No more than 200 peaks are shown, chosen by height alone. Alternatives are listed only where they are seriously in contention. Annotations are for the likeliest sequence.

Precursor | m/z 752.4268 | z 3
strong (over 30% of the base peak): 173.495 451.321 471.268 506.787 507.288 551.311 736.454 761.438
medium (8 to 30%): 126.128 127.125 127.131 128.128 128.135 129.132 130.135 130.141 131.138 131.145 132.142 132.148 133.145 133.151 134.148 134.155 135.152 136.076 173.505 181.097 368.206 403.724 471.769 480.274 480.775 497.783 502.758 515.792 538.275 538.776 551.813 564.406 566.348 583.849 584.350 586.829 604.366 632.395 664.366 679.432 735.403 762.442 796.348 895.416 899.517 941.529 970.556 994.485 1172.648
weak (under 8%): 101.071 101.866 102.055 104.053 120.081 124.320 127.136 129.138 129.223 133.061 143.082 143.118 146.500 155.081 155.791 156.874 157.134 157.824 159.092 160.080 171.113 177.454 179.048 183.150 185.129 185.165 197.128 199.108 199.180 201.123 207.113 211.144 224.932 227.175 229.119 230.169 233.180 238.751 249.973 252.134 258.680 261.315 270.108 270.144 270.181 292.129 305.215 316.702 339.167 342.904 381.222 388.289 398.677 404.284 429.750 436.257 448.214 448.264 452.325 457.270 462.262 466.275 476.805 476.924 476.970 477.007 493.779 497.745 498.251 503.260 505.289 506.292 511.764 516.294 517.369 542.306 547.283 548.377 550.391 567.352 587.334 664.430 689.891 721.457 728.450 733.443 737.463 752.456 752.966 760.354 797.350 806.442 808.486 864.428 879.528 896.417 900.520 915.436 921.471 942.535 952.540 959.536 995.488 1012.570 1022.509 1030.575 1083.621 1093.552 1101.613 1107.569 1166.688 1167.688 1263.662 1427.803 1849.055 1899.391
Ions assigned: 451.32 = y1, 550.39 = y2, 664.43 = y3, 721.46 = y4, 808.49 = y5, 879.53 = y6, 551.31 = y14^3, 505.29 = b2, 604.37 = b3, 735.40 = b4, 806.44 = b5, 921.47 = b6, 1022.51 = b7, 1093.55 = b8, 1263.66 = b10, 102.06 = Imm-E, 104.05 = Imm-M, 305.22 = cleaved tag, 126.13 = tag reporter, 127.13 = tag reporter, 127.13 = tag reporter, 127.14 = tag reporter, 128.13 = tag reporter, 128.14 = tag reporter, 129.13 = tag reporter, 129.14 = tag reporter, 130.14 = tag reporter, 130.14 = tag reporter, 131.14 = tag reporter, 131.15 = tag reporter, 132.14 = tag reporter, 132.15 = tag reporter, 133.15 = tag reporter, 133.15 = tag reporter, 134.15 = tag reporter, 134.16 = tag reporter, 135.15 = tag reporter, 452.33 = y1 13C
What it could be:
- (+304.21)-AEVMADTAVALASGNVK(+304.21)	good
Monoisotopic mass: 2254.2488 Da; Precursor mass error: +4.3 ppm; Bonds covered: 14 of 16; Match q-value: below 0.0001

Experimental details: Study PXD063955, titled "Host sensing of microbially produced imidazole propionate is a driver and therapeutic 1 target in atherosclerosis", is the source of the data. Origin (species): Mus musculus. Proteins were cut into peptides with trypsin. Peptides were fragmented with HCD and the spectra were recorded on Orbitrap Fusion.